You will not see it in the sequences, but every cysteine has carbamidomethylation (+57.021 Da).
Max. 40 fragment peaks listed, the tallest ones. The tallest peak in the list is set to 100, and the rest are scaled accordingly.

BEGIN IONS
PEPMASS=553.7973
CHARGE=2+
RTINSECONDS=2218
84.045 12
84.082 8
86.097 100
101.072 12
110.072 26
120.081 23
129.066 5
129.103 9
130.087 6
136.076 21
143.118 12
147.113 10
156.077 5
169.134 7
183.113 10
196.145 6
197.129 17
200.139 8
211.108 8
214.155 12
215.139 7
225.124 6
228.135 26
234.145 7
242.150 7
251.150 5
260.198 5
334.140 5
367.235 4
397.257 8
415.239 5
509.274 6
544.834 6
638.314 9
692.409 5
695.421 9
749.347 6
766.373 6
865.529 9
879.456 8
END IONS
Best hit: INQLYEQAK
How sure: 0.55
Other possibilities: n/a
Measured neutral mass: 1105.580 Da
Ion assignments: y1+ 147.11 | y5+ 638.31 | y7+ 879.46 | b2+ 228.14 | y1-H2O+ 129.10 | y1-NH3+ 130.09 | b2-NH3+ 211.11 | a2+ 200.14 | internal QL-CO 214.16 | internal QL 242.15 | E-H2O immonium 84.05 | K-NH3 immonium 84.08 | L/I immonium 86.10 | Q immonium 101.07 | Y immonium 136.08

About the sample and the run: Digested with trypsin. Fragmentation type: HCD.